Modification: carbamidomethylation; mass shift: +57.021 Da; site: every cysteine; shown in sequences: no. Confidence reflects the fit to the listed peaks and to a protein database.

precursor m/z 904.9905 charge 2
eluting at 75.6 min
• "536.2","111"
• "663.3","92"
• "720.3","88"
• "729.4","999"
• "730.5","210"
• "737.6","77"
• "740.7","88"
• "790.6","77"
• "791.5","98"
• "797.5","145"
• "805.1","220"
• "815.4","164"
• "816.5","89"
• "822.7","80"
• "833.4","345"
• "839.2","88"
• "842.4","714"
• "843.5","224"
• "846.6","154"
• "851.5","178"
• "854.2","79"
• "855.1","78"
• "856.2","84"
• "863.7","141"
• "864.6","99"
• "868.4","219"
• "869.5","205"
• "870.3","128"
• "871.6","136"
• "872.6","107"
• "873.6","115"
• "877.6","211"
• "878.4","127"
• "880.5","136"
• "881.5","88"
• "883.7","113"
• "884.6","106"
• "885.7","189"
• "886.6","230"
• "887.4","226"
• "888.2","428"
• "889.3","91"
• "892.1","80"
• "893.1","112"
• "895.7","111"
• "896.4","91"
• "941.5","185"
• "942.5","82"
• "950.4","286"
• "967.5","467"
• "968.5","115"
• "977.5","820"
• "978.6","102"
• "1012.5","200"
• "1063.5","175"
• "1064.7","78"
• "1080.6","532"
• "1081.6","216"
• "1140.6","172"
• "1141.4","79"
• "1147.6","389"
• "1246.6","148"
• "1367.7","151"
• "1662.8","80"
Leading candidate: DNVINLQAVLPDGDVVK
Confidence: 0.99
Modifications: none
Chemical formula: C79H133N21O27
Precursor error: -0.8 ppm
Cleavages seen: 8 of 16
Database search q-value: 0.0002
Neutral mass: 1807.966 Da
Matched peaks: 729.4 = y7; 842.4 = y8; 1080.6 = b10; 967.5 = b9; 950.4 = b9-NH3; 843.5 = y8 isotope; 868.4 = b8; 1081.6 = b10 isotope; 730.5 = y7 isotope; 1012.5 = y10; 941.5 = y9; 851.5 = b8-NH3; 1063.5 = b10-NH3; 1140.6 = y11; 1367.7 = y13; 797.5 = b7; 968.5 = b9 isotope; 942.5 = y9 isotope; 1662.8 = b16; 1141.4 = y11 isotope; 790.6 = y15 2+

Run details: Protease used: trypsin. Fragmentation used: CID. Fragment masses are of low resolution, good to about 0.5 m/z.